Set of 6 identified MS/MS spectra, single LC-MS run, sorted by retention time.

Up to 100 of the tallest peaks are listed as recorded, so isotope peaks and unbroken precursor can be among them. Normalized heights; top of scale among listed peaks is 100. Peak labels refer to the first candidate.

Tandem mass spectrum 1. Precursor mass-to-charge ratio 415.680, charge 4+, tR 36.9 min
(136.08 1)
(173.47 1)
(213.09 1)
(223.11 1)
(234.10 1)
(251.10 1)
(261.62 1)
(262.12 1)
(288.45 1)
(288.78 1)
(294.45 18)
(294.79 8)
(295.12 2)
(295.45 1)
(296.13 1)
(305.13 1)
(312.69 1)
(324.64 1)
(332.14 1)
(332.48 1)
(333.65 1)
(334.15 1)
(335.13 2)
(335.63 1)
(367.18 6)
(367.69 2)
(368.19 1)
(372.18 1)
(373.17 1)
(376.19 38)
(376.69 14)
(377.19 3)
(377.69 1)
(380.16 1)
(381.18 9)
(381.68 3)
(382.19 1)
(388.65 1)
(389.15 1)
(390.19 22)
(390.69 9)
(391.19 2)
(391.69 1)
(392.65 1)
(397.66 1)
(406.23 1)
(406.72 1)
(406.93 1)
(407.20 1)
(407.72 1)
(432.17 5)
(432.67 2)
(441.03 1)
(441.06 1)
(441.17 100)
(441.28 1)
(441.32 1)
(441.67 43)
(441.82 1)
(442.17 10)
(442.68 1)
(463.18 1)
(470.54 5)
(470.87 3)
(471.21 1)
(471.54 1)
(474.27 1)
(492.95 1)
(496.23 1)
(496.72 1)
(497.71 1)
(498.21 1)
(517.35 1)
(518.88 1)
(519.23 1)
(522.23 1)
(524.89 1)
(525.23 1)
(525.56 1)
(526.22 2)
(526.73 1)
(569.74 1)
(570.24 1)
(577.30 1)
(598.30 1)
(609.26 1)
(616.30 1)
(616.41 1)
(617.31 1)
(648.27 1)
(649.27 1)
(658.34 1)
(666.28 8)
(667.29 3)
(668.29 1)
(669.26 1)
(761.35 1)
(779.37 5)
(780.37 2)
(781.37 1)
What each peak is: [(136.08, "Imm-Y"), (213.09, "internal PD"), (223.11, "a2+"), (234.10, "y4++"), (251.10, "b2+"), (261.62, "b4++"), (262.12, "b4++ isotope"), (294.45, "y8+++"), (294.79, "y8+++ isotope"), (295.12, "y8+++ 2nd isotope"), (295.45, "y8+++ 3rd isotope"), (296.13, "b5-H2O++"), (305.13, "b5++"), (324.64, "b6-H2O++"), (332.14, "y9+++"), (332.48, "y9+++ isotope"), (333.65, "b6++"), (334.15, "b6++ isotope"), (335.13, "y6++"), (335.63, "y6++ isotope"), (373.17, "internal DSGI"), (380.16, "y11+++"), (381.18, "b7-H2O++"), (381.68, "b7-H2O++ isotope"), (382.19, "b7-H2O++ 2nd isotope"), (390.19, "b7++"), (390.69, "b7++ isotope"), (391.19, "b7++ 2nd isotope"), (391.69, "b7++ 3rd isotope"), (392.65, "y7++"), (407.20, "b3+"), (432.17, "y8-H2O++"), (432.67, "y8-H2O++ isotope"), (441.17, "y8++"), (441.67, "y8++ isotope"), (442.17, "y8++ 2nd isotope"), (442.68, "y8++ 3rd isotope"), (470.54, "y13+++"), (470.87, "y13+++ isotope"), (471.21, "y13+++ 2nd isotope"), (471.54, "y13+++ 3rd isotope"), (496.23, "b9++"), (496.72, "b9++ isotope"), (497.71, "y9++"), (498.21, "y9++ isotope"), (522.23, "b4+"), (524.89, "y14+++"), (525.23, "y14+++ isotope"), (525.56, "y14+++ 2nd isotope"), (526.22, "y10++"), (526.73, "y10++ isotope"), (569.74, "y11++"), (570.24, "y11++ isotope"), (609.26, "b5+"), (648.27, "b6-H2O+"), (649.27, "b6-H2O+ isotope"), (666.28, "b6+"), (667.29, "b6+ isotope"), (668.29, "b6+ 2nd isotope"), (669.26, "y6+"), (761.35, "b7-H2O+"), (779.37, "b7+"), (780.37, "b7+ isotope"), (781.37, "b7+ 2nd isotope")]
Candidate sequences:
1. SYRDSGIPDSDHSHS	0.90
Bond coverage: 10 of 14 | Species: Mus musculus | Measured neutral mass: 1658.691 Da

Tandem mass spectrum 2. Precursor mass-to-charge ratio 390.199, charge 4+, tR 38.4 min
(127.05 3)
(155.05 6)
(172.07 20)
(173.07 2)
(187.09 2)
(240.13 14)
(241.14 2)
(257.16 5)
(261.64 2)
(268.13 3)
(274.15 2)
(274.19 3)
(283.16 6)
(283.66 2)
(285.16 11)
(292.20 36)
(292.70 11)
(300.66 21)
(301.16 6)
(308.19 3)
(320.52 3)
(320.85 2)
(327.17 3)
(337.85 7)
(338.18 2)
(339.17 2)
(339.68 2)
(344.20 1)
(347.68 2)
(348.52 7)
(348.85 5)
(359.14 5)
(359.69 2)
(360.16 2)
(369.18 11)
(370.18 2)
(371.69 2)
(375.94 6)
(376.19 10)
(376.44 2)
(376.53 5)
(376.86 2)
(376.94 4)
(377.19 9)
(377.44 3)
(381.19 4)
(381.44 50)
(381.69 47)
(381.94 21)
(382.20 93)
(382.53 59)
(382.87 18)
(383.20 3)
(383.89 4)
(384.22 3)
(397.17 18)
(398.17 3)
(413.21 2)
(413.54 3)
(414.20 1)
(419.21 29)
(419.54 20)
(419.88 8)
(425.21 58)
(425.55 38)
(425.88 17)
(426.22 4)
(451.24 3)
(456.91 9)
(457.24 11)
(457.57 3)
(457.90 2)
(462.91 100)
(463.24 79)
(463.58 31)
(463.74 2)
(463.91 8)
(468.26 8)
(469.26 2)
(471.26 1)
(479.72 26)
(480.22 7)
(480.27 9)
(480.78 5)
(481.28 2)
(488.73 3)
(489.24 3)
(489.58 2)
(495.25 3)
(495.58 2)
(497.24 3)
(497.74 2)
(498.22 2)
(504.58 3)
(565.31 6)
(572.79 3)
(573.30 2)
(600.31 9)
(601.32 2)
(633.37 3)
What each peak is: [(155.05, "b2-NH3+"), (172.07, "b2+"), (173.07, "b2+ isotope"), (257.16, "a3+"), (268.13, "b3-NH3+"), (274.15, "y5-H2O++"), (283.16, "y5++"), (283.66, "y5++ isotope"), (285.16, "b3+"), (348.52, "y9+++"), (348.85, "y9+++ isotope"), (375.94, "y13++++"), (376.19, "y13++++ isotope"), (376.44, "y13++++ 2nd isotope"), (382.20, "y10+++"), (382.53, "y10+++ isotope"), (382.87, "y10+++ 2nd isotope"), (383.20, "y10+++ 3rd isotope"), (397.17, "b4-NH3+"), (398.17, "b4-NH3+ isotope"), (414.20, "b4+"), (425.21, "y11+++"), (425.55, "y11+++ isotope"), (425.88, "y11+++ 2nd isotope"), (426.22, "y11+++ 3rd isotope"), (451.24, "y4-NH3+"), (462.91, "y12+++"), (463.24, "y12+++ isotope"), (463.58, "y12+++ 2nd isotope"), (463.91, "y12+++ 3rd isotope"), (468.26, "y4+"), (469.26, "y4+ isotope"), (488.73, "b9-NH3++"), (497.24, "b9++"), (497.74, "b9++ isotope"), (498.22, "b5-NH3+"), (565.31, "y5+"), (572.79, "y10++"), (573.30, "y10++ isotope")]
Candidate sequences:
1. GNIETNHNLPPSHK	0.99
Bond coverage: 7 of 13 | Species: Mus musculus | Measured neutral mass: 1556.767 Da

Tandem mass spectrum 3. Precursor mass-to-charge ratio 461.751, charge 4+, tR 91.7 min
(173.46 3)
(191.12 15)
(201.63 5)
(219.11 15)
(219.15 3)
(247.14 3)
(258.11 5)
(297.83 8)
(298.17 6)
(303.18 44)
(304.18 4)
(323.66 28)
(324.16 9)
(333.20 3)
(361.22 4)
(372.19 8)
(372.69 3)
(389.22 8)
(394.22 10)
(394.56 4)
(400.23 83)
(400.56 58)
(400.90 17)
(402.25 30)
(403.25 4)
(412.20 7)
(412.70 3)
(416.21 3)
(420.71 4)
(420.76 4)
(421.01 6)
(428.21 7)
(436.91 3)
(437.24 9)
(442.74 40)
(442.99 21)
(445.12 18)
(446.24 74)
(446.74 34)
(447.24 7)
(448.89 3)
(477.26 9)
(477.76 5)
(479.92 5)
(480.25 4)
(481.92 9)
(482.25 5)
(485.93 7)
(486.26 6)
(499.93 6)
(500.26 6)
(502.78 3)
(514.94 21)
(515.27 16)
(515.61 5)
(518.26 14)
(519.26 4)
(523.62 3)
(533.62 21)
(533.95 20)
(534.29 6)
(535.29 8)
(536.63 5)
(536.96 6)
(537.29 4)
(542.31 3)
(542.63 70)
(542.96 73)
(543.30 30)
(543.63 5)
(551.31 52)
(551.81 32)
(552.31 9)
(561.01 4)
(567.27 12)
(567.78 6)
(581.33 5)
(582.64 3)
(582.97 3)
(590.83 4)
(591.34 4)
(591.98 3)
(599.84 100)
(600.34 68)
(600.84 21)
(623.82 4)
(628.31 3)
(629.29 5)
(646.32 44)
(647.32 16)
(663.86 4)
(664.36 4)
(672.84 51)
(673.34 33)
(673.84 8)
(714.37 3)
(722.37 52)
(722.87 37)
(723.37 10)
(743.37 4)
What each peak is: [(191.12, "a2+"), (219.11, "b2+"), (258.11, "internal EQ"), (297.83, "y8+++"), (298.17, "y8+++ isotope"), (333.20, "y6++"), (361.22, "a4+"), (389.22, "b4+"), (400.23, "y11+++"), (400.56, "y11+++ isotope"), (400.90, "y11+++ 2nd isotope"), (428.21, "internal GLEQ"), (437.24, "y8-H2O++"), (446.24, "y8++"), (446.74, "y8++ isotope"), (447.24, "y8++ 2nd isotope"), (485.93, "y13+++"), (486.26, "y13+++ isotope"), (502.78, "y9++"), (518.26, "b5+"), (519.26, "b5+ isotope"), (523.62, "y14+++"), (542.31, "y10-H2O++"), (542.63, "y15+++"), (542.96, "y15+++ isotope"), (543.30, "y15+++ 2nd isotope"), (543.63, "y15+++ 3rd isotope"), (551.31, "y10++"), (551.81, "y10++ isotope"), (552.31, "y10++ 2nd isotope"), (590.83, "y11-H2O++"), (591.34, "y11-H2O++ isotope"), (599.84, "y11++"), (600.34, "y11++ isotope"), (600.84, "y11++ 2nd isotope"), (628.31, "b6-H2O+"), (629.29, "b6-NH3+"), (646.32, "b6+"), (647.32, "b6+ isotope"), (663.86, "y12++"), (664.36, "y12++ isotope"), (743.37, "b7+")]
Candidate sequences:
1. AFGLEQPPLPEAPGRHK	0.99
Bond coverage: 9 of 16 | Species: Mus musculus | Measured neutral mass: 1842.975 Da

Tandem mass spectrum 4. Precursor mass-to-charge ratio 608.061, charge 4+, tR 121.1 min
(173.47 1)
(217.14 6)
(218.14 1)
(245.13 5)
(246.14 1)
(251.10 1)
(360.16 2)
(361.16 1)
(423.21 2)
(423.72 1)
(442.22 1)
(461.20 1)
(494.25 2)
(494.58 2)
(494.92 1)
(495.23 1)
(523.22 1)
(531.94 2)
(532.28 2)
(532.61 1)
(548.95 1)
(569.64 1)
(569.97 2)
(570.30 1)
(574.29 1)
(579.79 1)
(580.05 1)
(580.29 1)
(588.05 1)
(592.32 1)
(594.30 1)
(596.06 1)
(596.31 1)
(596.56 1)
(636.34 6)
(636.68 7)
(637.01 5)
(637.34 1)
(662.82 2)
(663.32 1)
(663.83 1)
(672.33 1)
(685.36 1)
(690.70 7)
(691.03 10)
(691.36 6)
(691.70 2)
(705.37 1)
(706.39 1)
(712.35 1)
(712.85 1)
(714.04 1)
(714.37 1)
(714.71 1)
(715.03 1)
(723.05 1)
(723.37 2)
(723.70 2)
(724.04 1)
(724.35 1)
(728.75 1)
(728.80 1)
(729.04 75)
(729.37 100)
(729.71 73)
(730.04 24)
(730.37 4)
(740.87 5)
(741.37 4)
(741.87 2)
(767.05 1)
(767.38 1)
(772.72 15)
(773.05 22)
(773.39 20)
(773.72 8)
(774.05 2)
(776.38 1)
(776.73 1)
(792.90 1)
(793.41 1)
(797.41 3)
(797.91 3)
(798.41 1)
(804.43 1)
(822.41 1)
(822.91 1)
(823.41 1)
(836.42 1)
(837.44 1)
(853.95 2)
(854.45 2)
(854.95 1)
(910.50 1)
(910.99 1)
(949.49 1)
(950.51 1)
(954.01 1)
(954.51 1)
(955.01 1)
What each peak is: [(217.14, "a2+"), (218.14, "a2+ isotope"), (245.13, "b2+"), (246.14, "b2+ isotope"), (251.10, "internal YS"), (360.16, "b3+"), (361.16, "b3+ isotope"), (423.21, "y6++"), (423.72, "y6++ isotope"), (442.22, "y10+++"), (494.25, "y12+++"), (494.58, "y12+++ isotope"), (494.92, "y12+++ 2nd isotope"), (495.23, "a4+"), (523.22, "b4+"), (531.94, "y13+++"), (532.28, "y13+++ isotope"), (532.61, "y13+++ 2nd isotope"), (569.64, "y14+++"), (569.97, "y14+++ isotope"), (570.30, "y14+++ 2nd isotope"), (636.34, "y16+++"), (636.68, "y16+++ isotope"), (637.01, "y16+++ 2nd isotope"), (637.34, "y16+++ 3rd isotope"), (662.82, "y10++"), (663.32, "y10++ isotope"), (663.83, "y10++ 2nd isotope"), (690.70, "y17+++"), (691.03, "y17+++ isotope"), (691.36, "y17+++ 2nd isotope"), (691.70, "y17+++ 3rd isotope"), (712.35, "y11++"), (712.85, "y11++ isotope"), (729.04, "y18+++"), (729.37, "y18+++ isotope"), (729.71, "y18+++ 2nd isotope"), (730.04, "y18+++ 3rd isotope"), (740.87, "y12++"), (741.37, "y12++ isotope"), (741.87, "y12++ 2nd isotope"), (772.72, "y19+++"), (773.05, "y19+++ isotope"), (773.39, "y19+++ 2nd isotope"), (773.72, "y19+++ 3rd isotope"), (797.41, "y13++"), (797.91, "y13++ isotope"), (798.41, "y13++ 2nd isotope"), (836.42, "b7+"), (853.95, "y14++"), (854.45, "y14++ isotope"), (854.95, "y14++ 2nd isotope"), (910.50, "y15++"), (910.99, "y15++ isotope"), (954.01, "y16++"), (954.51, "y16++ isotope"), (955.01, "y16++ 2nd isotope")]
Candidate sequences:
1. IMDYSLLLGVHNIDQQERER	0.90
Bond coverage: 11 of 19 | Species: Mus musculus | Measured neutral mass: 2428.215 Da

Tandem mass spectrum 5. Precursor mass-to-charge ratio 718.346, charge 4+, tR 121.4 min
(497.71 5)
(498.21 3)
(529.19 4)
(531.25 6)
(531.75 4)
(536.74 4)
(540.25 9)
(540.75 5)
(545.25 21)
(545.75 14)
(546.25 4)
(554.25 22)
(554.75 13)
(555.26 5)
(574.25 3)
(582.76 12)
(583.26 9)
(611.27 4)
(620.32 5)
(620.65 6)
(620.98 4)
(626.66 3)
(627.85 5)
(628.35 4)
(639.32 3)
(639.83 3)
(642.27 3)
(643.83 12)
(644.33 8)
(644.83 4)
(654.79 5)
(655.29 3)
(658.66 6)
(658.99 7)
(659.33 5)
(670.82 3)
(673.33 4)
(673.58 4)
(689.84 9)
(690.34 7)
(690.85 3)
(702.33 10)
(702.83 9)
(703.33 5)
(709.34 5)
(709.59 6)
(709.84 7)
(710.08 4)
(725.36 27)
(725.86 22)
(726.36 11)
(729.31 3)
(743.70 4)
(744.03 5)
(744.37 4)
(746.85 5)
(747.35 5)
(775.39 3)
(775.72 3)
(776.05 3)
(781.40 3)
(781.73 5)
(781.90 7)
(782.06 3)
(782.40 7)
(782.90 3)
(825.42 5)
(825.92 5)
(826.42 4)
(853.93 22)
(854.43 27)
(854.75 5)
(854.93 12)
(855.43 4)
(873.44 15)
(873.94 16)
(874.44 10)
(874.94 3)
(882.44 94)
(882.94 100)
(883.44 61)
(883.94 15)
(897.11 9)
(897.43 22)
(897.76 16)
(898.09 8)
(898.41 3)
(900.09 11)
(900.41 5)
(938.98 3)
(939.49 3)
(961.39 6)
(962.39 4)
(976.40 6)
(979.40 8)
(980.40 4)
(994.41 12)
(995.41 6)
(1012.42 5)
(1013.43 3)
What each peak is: [(497.71, "b8++"), (498.21, "b8++ isotope"), (545.25, "b9-H2O++"), (545.75, "b9-H2O++ isotope"), (546.25, "b9-H2O++ 2nd isotope"), (554.25, "b9++"), (554.75, "b9++ isotope"), (555.26, "b9++ 2nd isotope"), (574.25, "b10-NH3++"), (582.76, "b10++"), (583.26, "b10++ isotope"), (611.27, "b11++"), (639.32, "y10++"), (639.83, "y10++ isotope"), (654.79, "b12++"), (655.29, "b12++ isotope"), (689.84, "y11++"), (690.34, "y11++ isotope"), (690.85, "y11++ 2nd isotope"), (702.33, "b13-H2O++"), (702.83, "b13-H2O++ isotope"), (703.33, "b13-H2O++ 2nd isotope"), (725.36, "y12++"), (725.86, "y12++ isotope"), (726.36, "y12++ 2nd isotope"), (746.85, "b14++"), (747.35, "b14++ isotope"), (781.90, "y13++"), (782.40, "y13++ isotope"), (782.90, "y13++ 2nd isotope"), (825.42, "y14++"), (825.92, "y14++ isotope"), (826.42, "y14++ 2nd isotope"), (853.93, "y15++"), (854.43, "y15++ isotope"), (854.93, "y15++ 2nd isotope"), (855.43, "y15++ 3rd isotope"), (873.44, "y16-H2O++"), (873.94, "y16-H2O++ isotope"), (874.44, "y16-H2O++ 2nd isotope"), (874.94, "y16-H2O++ 3rd isotope"), (882.44, "y16++"), (882.94, "y16++ isotope"), (883.44, "y16++ 2nd isotope"), (883.94, "y16++ 3rd isotope"), (938.98, "y17++"), (939.49, "y17++ isotope"), (976.40, "b8-H2O+"), (994.41, "b8+"), (995.41, "b8+ isotope")]
Candidate sequences:
1. KYQNEEDSLGGSLATVC(cam)DINREMLK	0.99
Bond coverage: 8 of 24 | Species: Mus musculus | Measured neutral mass: 2869.355 Da

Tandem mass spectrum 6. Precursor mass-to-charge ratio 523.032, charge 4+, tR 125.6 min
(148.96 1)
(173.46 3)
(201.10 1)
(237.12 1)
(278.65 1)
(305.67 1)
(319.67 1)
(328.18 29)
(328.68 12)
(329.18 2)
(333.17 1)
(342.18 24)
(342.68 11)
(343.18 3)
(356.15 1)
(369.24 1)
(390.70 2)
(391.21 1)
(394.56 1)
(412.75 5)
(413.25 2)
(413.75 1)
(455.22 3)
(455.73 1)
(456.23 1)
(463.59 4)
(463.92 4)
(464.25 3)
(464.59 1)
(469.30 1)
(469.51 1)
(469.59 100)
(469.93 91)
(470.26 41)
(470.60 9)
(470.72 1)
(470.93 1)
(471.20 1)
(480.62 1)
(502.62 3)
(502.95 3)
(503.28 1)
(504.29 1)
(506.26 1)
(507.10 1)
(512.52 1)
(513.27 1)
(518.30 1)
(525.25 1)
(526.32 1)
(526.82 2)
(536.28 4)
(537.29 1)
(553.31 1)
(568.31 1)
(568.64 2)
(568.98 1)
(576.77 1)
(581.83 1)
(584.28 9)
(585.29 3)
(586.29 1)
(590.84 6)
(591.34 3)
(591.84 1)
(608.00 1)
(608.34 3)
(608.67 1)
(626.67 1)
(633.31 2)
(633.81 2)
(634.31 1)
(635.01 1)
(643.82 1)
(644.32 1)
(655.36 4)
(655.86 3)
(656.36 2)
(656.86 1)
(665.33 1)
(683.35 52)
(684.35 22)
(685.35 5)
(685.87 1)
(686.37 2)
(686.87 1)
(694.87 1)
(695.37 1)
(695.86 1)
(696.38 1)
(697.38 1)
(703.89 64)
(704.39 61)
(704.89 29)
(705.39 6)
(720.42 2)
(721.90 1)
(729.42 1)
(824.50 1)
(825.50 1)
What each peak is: [(333.17, "b6-H2O++"), (342.18, "b6++"), (342.68, "b6++ isotope"), (343.18, "b6++ 2nd isotope"), (356.15, "internal PEE"), (369.24, "y7++"), (390.70, "b7++"), (391.21, "b7++ isotope"), (412.75, "y8++"), (413.25, "y8++ isotope"), (413.75, "y8++ 2nd isotope"), (455.22, "b8++"), (455.73, "b8++ isotope"), (456.23, "b8++ 2nd isotope"), (469.30, "y9++"), (469.59, "y13+++"), (469.93, "y13+++ isotope"), (470.26, "y13+++ 2nd isotope"), (470.60, "y13+++ 3rd isotope"), (471.20, "b4+"), (502.62, "y14+++"), (502.95, "y14+++ isotope"), (503.28, "y14+++ 2nd isotope"), (526.32, "y10++"), (576.77, "b10++"), (581.83, "y11-H2O++"), (584.28, "b5+"), (585.29, "b5+ isotope"), (586.29, "b5+ 2nd isotope"), (590.84, "y11++"), (591.34, "y11++ isotope"), (591.84, "y11++ 2nd isotope"), (633.31, "b11++"), (633.81, "b11++ isotope"), (634.31, "b11++ 2nd isotope"), (655.36, "y12++"), (655.86, "y12++ isotope"), (656.36, "y12++ 2nd isotope"), (656.86, "y12++ 3rd isotope"), (683.35, "b6+"), (684.35, "b6+ isotope"), (685.35, "b6+ 2nd isotope"), (694.87, "y13-H2O++"), (695.37, "y13-NH3++"), (703.89, "y13++"), (704.39, "y13++ isotope"), (704.89, "y13++ 2nd isotope"), (705.39, "y13++ 3rd isotope"), (824.50, "y8+"), (825.50, "y8+ isotope")]
Candidate sequences:
1. FDHALVPEENISGVIHALK	0.90
Bond coverage: 9 of 18 | Species: Mus musculus | Measured neutral mass: 2088.099 Da

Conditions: Sampled organism(s): Mus musculus. Cross-linking mass spectrometry with the MS-cleavable cross-linker DSSO was used to map protein-protein interactions and complex architecture in synaptosome and microsome fractions from mouse hippocampus and cerebellum. Each preparation was fractionated by strong cation exchange and the later, higher-charged fractions were analysed by LC-MS. Synaptosomes/microsomes isolated by sucrose-gradient centrifugation, cross-linked with 1 mM DSSO, reduced, alkylated, Lys-C/trypsin digested, SCX fractionated; C18 reversed-phase LC on Orbitrap with CID-MS2-MS3-ETD-MS2 acquisition. Sample conditions: run type: fraction series; strain: C57BL/6; material: hippocampus; extract: synaptosome fraction; treatment: DSSO cross-linking; fraction: SCX fraction 18. The protease here was trypsin. Fragmentation was carried out by CID, with LTQ Orbitrap Elite as the instrument.